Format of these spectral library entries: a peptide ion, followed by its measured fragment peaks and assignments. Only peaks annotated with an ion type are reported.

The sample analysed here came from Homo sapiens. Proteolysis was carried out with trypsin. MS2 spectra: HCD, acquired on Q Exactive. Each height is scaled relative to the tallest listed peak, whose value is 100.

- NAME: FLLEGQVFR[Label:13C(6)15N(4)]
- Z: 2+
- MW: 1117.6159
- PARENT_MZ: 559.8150
# mz|Abundance|annotation
101.071|6|imm(Q)
102.055|4|imm(E)
120.081|100|imm(F)
185.127|11|y1
186.087|4|internal-GQ
215.139|11|internal-LE-CO
233.165|55|a2
243.135|8|internal-LE
261.160|23|b2
315.128|3|internal-EGQ
332.196|4|y2
431.267|4|y3
616.344|29|y5
727.371|4|y6-H2O
745.382|28|y6
858.469|46|y7
971.551|3|y8
Estimated confidence: near certain

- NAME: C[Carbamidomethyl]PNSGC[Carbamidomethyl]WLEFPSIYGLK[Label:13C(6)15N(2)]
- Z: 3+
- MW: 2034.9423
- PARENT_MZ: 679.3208
# mz|Abundance|annotation
102.055|11|imm(E)
120.081|100|imm(F)
133.043|6|a1
136.075|7|imm(Y)
137.116|9|y1-H2O
155.127|12|y1
157.097|4|internal-PS-CO
159.091|79|imm(W)
167.081|6|internal-PS-H2O
185.092|9|internal-PS
201.123|4|internal-SI
212.102|4|internal-PN
215.138|3|internal-LE-CO
243.133|9|internal-LE
268.210|4|y2
280.165|9|internal-PSI-H2O
298.176|8|internal-PSI
299.134|4|internal-PNS
325.232|14|y3
334.175|4|internal-IYG
372.132|5|b3
393.235|18|y7++
459.164|3|b4
488.294|26|y4
516.185|10|b5
601.380|8|y5
631.343|3|internal-PSIYGL
659.189|5|b6-NH3
676.215|22|b6
688.411|14|y6
785.462|55|y7
834.295|6|a7
845.271|7|b7-NH3
862.295|15|b7
932.531|18|y8
1043.564|4|y9-H2O
1061.574|13|y9
1104.417|4|b9
Estimated confidence: near certain

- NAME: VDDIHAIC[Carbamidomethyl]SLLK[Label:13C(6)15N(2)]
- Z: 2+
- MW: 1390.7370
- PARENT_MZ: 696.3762
# mz|Abundance|annotation
110.071|98|imm(H)
133.043|10|imm(C(cam))
137.116|55|y1-H2O
155.127|81|y1
181.109|6|internal-HA-CO
185.127|6|internal-AI
187.107|12|a2
201.123|23|internal-SL
209.103|18|internal-HA
215.102|24|b2
250.202|8|y2-H2O
251.150|14|internal-IH
268.210|38|y2
322.186|14|internal-IHA
330.128|100|b3
343.142|9|internal-IC[Carbamidomethyl]S-H2O
345.156|6|internal-AIC[Carbamidomethyl]
361.152|15|internal-IC[Carbamidomethyl]S
366.177|9|internal-DIH
381.293|8|y3
432.189|7|internal-AIC[Carbamidomethyl]S
437.213|7|internal-DIHA
468.325|13|y4
474.237|9|internal-IC[Carbamidomethyl]SL
475.271|70|y8++
481.204|7|internal-DDIH
531.814|7|y9++
580.271|29|b5
623.312|8|a6
628.357|26|y5
646.836|9|y11++
647.340|9|y11++ M+1
651.307|42|b6
741.438|37|y6
764.388|21|b7
812.475|75|y7
924.421|10|b8
949.535|54|y8
993.443|15|b9-H2O
1011.453|17|b9
1106.524|10|b10-H2O
Estimated confidence: near certain